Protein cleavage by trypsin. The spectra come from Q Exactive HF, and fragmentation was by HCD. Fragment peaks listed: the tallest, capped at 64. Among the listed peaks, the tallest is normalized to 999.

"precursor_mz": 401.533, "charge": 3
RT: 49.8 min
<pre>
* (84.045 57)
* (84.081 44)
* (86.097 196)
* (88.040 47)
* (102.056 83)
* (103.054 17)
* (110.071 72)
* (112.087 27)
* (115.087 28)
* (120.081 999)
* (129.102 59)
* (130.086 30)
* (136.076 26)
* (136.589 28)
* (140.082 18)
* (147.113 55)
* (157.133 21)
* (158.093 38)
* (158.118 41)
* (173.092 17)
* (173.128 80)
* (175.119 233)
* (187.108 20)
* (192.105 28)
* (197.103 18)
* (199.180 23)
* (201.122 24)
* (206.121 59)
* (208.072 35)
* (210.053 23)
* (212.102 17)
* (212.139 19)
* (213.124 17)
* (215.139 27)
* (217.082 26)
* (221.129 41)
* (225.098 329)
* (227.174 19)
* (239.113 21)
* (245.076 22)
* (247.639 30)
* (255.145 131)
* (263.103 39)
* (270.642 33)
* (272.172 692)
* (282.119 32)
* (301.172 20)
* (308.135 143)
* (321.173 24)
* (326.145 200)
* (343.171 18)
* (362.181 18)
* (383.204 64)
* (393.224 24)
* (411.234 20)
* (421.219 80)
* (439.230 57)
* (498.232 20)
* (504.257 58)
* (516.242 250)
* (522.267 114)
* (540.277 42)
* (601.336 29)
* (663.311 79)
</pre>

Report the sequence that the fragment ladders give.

Precursor record: m/z 401.533 | charge 3+ | neutral mass 1201.577 Da.

y fragments, read from the C-terminus, starting with one water and one proton (19.018):
y1 175.119: +156.101 = R
y2 272.172: +97.053 = P
y4 516.242: +244.070 = perhaps D + E, or M(+15.99) + P (order unknown)
y5 663.311: +147.069 = F
What is left from the last y ion to MH+: 539.27 = an unassigned stretch

b ions in order from the N-terminus, measured from a proton (1.007):
b2 225.098: +224.091 = perhaps H + S (order unknown)
b3 326.145: +101.047 = T
b4 439.230: +113.085 = L/I
b5 540.277: +101.047 = T

From these steps alone: (224.091 Da)TLTF(244.070 Da)PR. Any L could be I.

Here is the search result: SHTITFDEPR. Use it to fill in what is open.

224.091 Da is SH, whose residues add up to 224.091.
244.070 Da is DE, whose residues add up to 244.070.
Calculated mass 1201.573 Da; observed 1201.577 Da.

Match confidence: 0.99
Peak assignments: 84.045 -> imm E-H2O; 86.097 -> imm L/I; 88.040 -> imm D; 102.056 -> imm E; 110.071 -> imm H; 112.087 -> imm R-NH3; 120.081 -> imm F; 136.589 -> y2++; 158.093 -> y1-NH3; 175.119 -> y1; 192.105 -> y3-H2O++; 197.103 -> a2; 215.139 -> TI internal; 217.082 -> DE-CO internal; 225.098 -> b2; 239.113 -> HT internal; 245.076 -> DE internal; 255.145 -> y2-NH3; 263.103 -> FD internal; 270.642 -> b5++; 272.172 -> y2; 308.135 -> b3-H2O; 326.145 -> b3; 383.204 -> y3-H2O; 411.234 -> a4; 421.219 -> b4-H2O; 439.230 -> b4; 498.232 -> y4-H2O; 516.242 -> y4; 522.267 -> b5-H2O; 540.277 -> b5; 663.311 -> y5